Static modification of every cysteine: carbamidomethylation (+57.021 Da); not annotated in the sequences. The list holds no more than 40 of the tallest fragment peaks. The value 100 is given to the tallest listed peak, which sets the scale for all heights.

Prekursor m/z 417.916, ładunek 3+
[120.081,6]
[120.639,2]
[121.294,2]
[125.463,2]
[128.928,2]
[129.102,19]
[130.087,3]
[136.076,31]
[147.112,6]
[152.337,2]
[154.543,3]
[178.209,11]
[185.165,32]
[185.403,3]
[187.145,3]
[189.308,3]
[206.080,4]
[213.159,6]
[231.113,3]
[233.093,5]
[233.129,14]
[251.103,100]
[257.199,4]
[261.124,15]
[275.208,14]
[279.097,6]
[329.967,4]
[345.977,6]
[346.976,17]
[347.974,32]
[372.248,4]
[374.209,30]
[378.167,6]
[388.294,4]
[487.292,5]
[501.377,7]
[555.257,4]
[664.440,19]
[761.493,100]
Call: DYVIPYLIKK
Confidence: 0.99
Mods: none
Formula: C62H98N12O15
Monoisotopic mass: 1250.7275 Da
Matched intensity: 78%
Order taken from the database: D1-Y2
Assigned peaks: [(147.112, "y1 +K"), (275.208, "y2 +K"), (388.294, "y3 +I"), (501.377, "y4 +L"), (664.440, "y5 +Y"), (761.493, "y6 +P"), (279.097, "b2 +DY"), (378.167, "b3 +V"), (129.102, "y1-18"), (130.087, "y1-17"), (257.199, "y2-18"), (251.103, "a2"), (185.165, "internal VI-28"), (213.159, "internal VI"), (233.129, "internal PY-28"), (261.124, "internal PY"), (374.209, "internal IPY"), (487.292, "internal IPYL"), (136.076, "imm Y")]

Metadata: Organisms in this study: Spodoptera frugiperda and Trichoplusia ni. Conditions of this sample: strain: High Five; material: cells; extract: tryptic peptides, high pH reversed-phase prefractionated; method: MaxQuant Andromeda peak list, HCD FTMS. Protease for the digest: trypsin. Multiply charged fragments may be listed at their singly charged m/z, since the data were charge-deconvoluted.